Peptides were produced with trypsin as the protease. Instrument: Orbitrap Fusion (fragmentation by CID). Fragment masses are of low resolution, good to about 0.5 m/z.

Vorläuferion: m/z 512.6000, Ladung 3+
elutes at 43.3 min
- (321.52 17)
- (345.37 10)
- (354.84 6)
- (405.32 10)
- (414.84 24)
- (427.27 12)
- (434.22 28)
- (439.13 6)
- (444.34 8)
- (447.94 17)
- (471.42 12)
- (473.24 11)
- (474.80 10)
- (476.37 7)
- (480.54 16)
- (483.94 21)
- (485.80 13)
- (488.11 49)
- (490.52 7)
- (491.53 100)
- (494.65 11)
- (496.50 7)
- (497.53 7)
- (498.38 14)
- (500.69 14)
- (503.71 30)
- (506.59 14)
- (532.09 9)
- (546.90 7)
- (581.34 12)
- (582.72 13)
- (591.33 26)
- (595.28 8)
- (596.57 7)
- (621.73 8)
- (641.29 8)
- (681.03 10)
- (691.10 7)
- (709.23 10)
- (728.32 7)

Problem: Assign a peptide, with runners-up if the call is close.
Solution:
1. [TMT6plex]-SYDNVM[Oxidation]HVGLR	high, 99%

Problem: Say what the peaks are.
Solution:
m/z 345.37: y3+
m/z 444.34: y4+
m/z 471.42: y8++
m/z 546.90: b7++
m/z 581.34: y5+
m/z 595.28: b3+
m/z 596.57: b8++
m/z 709.23: b4+
m/z 728.32: y6+

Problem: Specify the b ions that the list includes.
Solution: b3, b4, b7 and b8.

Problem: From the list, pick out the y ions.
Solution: y3, y4, y5, y6 and y8.